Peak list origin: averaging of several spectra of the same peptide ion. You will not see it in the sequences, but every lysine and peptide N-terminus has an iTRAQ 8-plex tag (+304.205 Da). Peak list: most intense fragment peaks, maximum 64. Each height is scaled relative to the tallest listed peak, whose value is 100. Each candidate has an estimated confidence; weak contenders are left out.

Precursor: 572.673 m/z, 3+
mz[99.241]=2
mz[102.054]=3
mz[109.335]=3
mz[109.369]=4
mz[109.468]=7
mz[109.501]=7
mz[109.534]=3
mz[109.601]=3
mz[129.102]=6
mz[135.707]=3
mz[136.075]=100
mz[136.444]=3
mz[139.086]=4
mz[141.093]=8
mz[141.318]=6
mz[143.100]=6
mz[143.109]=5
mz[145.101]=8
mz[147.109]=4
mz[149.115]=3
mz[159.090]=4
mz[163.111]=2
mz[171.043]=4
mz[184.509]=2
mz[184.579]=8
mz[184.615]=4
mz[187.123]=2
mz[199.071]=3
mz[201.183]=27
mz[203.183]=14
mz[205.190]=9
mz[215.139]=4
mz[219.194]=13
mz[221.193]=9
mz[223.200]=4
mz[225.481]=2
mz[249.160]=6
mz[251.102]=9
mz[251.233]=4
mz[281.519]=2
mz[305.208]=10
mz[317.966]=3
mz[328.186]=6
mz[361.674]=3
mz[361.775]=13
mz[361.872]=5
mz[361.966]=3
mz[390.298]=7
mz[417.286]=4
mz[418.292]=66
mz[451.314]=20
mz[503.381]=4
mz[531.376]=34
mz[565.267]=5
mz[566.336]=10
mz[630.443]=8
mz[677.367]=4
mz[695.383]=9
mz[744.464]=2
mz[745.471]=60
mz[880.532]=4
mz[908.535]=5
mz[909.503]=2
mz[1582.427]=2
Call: ILVDYLQ(+0.98)DK
Confidence: 99%
Close rivals: none found
Elemental formula: C65[13C]14H130N16[15N]2O23
Calculated mass: 1714.9967 Da
Share of listed intensity explained: 57%
Order not shown by the fragments: none
Matched peaks:
451.314 y1
566.336 y2
695.383 y3
418.292 b1
531.376 b2
630.443 b3
745.471 b4
908.535 b5
677.367 y3-H2O
390.298 a1
503.381 a2
880.532 a5
328.186 int LVD
136.075 immonium Y
305.208 intact tag

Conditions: Organism: Arabidopsis thaliana. Fragmentation | HCD.